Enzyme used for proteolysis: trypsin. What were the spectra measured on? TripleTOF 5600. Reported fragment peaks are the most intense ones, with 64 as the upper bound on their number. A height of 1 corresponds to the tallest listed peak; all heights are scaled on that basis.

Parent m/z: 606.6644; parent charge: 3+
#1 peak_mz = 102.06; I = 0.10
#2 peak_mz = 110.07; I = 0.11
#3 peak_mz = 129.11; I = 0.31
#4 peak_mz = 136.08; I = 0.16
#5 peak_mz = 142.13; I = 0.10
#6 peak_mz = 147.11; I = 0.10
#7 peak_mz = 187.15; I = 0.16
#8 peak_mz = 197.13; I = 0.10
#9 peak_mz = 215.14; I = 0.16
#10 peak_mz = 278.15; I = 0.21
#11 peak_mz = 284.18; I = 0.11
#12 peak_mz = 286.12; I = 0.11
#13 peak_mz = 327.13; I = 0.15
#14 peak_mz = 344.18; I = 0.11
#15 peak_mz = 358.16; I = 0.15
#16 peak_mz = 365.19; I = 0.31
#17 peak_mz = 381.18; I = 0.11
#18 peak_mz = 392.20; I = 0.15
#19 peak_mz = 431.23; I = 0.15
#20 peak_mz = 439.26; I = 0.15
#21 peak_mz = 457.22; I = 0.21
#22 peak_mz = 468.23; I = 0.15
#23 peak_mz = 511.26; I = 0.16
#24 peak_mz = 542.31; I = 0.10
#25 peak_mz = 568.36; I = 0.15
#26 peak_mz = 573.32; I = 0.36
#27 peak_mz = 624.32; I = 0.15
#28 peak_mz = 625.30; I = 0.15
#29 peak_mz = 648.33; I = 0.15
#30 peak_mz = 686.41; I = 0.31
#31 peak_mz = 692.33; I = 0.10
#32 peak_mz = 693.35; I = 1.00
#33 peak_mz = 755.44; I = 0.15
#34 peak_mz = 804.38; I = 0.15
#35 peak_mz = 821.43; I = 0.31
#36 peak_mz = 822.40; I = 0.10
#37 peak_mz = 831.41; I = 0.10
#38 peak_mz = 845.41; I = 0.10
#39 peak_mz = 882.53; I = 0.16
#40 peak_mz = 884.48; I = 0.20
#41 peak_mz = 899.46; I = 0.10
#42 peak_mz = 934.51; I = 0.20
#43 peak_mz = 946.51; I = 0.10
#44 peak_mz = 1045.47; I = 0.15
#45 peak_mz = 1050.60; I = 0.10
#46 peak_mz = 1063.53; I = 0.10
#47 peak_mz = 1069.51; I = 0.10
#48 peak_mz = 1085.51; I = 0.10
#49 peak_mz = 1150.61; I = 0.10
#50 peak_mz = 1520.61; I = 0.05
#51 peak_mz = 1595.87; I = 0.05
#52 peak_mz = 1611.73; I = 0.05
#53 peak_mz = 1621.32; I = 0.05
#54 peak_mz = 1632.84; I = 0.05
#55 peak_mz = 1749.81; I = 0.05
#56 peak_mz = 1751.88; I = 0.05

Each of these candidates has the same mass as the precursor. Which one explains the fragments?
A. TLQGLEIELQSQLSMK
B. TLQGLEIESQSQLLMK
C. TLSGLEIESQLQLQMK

A; TLQGLEIELQSQLSMK.

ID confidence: secure, 99%
Peak identities:
  102.06 Imm-E
  147.11 y1
  187.15 a2
  197.13 b2-H2O
  215.14 b2
  278.15 y2
  365.19 y3
  693.35 y6
  755.44 b7
  804.38 y7-NH3
  821.43 y7
  884.48 b8
  934.51 y8
  1063.53 y9